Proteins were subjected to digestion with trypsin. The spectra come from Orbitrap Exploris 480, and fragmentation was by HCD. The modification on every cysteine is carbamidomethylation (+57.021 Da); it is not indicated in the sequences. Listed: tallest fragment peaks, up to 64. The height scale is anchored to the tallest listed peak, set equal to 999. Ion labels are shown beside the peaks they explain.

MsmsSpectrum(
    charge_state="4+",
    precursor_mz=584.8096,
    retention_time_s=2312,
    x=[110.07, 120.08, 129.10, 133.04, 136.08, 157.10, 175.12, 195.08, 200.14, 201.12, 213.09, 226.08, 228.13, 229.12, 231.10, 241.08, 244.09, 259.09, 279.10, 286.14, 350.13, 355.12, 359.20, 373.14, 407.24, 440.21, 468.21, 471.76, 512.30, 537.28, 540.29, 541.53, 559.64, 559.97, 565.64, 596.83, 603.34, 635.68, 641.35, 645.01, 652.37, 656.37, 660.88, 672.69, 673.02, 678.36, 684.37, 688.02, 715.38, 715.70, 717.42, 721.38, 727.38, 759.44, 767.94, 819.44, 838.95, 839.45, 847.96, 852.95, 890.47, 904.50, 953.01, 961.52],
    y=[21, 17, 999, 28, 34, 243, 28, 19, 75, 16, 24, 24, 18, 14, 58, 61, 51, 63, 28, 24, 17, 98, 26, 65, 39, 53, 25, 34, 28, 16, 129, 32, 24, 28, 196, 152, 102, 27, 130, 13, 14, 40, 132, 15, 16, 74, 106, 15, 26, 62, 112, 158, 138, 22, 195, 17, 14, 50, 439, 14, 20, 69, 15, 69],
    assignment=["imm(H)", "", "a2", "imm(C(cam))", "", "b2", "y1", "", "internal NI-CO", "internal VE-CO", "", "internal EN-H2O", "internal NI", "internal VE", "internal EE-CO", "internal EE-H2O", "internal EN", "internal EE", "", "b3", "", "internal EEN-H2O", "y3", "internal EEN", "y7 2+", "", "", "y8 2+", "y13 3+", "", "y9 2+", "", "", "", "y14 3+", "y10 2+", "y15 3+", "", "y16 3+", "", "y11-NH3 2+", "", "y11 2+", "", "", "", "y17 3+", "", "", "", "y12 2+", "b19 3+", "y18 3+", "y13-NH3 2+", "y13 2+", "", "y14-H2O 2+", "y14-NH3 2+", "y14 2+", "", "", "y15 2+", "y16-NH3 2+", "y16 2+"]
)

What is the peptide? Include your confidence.
GVEENICTLKLHENIARPSR
Confidence: secure, 99%

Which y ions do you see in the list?
y1, y3, y7, y8, y9, y10, y11, y12, y13, y14, y15, y16, y17 and y18.